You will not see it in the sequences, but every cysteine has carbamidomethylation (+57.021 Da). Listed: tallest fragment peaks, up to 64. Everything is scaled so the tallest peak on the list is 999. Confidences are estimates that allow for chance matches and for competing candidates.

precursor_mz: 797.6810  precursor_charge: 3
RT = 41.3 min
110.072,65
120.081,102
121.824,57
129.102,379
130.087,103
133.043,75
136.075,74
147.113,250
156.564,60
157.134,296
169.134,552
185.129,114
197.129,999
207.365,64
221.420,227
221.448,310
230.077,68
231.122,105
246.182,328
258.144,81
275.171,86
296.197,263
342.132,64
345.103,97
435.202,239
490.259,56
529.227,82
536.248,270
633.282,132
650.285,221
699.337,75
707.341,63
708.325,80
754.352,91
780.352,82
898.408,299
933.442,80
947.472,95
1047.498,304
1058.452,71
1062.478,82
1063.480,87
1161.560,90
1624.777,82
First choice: LANDDLTTTGTDNCTFNTCQK selected as M+1
Confidence in the match: 90%
Explained intensity: 33%
Bonds covered: 7 of 20
Source protein: Dihydropyrimidinase (DPYS, Q14117)
Location: 315-335
Assigned peaks: 120.081 is imm. F; 129.102 is y_1-18; 130.087 is y_1-17; 133.043 is imm. C(cam); 147.113 is y_1; 157.134 is a_2; 185.129 is b_2; 258.144 is y_2-17; 275.171 is y_2; 345.103 is internal NDD; 435.202 is y_3; 529.227 is b_5; 536.248 is y_4; 898.408 is y_7

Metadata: Taxon: Homo sapiens. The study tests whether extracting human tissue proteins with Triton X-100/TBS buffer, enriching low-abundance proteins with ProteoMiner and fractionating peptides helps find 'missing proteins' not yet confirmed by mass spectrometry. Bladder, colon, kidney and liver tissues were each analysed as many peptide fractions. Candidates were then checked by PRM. The sample: material: liver tissue; method: LC-MS/MS, Q Exactive HF. Fragmentation = HCD.